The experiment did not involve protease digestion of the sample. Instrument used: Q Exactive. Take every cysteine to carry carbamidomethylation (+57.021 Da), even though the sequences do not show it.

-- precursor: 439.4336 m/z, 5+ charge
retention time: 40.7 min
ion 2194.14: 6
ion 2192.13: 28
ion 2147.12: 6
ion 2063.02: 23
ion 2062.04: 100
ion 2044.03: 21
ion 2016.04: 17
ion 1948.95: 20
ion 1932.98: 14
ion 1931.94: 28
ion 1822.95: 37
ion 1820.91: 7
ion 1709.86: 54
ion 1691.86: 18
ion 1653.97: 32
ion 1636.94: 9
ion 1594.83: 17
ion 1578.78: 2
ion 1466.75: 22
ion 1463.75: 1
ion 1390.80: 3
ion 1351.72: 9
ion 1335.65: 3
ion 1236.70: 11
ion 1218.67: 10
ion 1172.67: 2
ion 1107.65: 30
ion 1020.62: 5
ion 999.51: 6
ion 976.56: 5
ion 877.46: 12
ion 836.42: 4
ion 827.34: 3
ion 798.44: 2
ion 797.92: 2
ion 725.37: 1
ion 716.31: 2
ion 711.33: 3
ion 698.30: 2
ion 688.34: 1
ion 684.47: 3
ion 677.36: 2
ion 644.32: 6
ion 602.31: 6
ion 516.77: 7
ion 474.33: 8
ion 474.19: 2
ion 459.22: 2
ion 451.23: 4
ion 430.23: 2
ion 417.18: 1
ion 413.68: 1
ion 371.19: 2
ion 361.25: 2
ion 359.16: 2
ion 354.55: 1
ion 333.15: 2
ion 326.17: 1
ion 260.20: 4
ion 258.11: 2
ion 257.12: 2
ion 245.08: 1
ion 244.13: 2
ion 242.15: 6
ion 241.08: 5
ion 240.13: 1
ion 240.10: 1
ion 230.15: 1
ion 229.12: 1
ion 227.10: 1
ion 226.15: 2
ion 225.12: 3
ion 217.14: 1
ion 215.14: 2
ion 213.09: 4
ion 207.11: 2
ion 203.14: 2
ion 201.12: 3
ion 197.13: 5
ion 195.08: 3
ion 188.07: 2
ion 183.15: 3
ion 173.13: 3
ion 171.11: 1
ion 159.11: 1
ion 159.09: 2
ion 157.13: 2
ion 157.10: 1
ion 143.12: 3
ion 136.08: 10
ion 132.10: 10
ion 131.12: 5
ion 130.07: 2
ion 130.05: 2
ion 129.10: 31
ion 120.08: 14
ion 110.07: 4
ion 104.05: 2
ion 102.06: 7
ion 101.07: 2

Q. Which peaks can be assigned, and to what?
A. y1 at 132.10 | y2 at 203.14 | y8 at 1020.62 | y9 at 1107.65 | y10 at 1236.70 | y11 at 1351.72 | y12 at 1466.75 | y13 at 1594.83 | y13²⁺ at 797.92 | y14 at 1709.86 | y15 at 1822.95 | b2 at 242.15 | b3 at 371.19 | b17 at 2062.04 | y10-H2O at 1218.67 | y12-NH3²⁺ at 725.37 | y14-H2O at 1691.86 | y17-NH3 at 2063.02 | b2-NH3 at 225.12 | b17-H2O at 2044.03 | SL-CO internal at 173.13 | SL internal at 201.12 | LD internal at 229.12 | QE-H2O internal at 240.10 | DK internal at 244.13 | DE internal at 245.08 | QE internal at 258.11 | DKD internal at 359.16 | imm. Q at 101.07 | imm. E at 102.06 | imm. Y at 136.08

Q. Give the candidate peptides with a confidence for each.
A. IQELDKDDESLRKYKEAL
How sure: confident, 99%
Alternative assignments: none found

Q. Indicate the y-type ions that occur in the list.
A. y1, y2, y8, y9, y10, y11, y12, y13, y14 and y15.

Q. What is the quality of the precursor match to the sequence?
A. Calculated m/z: 439.4338; error: -0.4 ppm.

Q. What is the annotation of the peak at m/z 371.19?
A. The peak at m/z 371.19 is b3: the first 3 residues (IQE), charge 1+.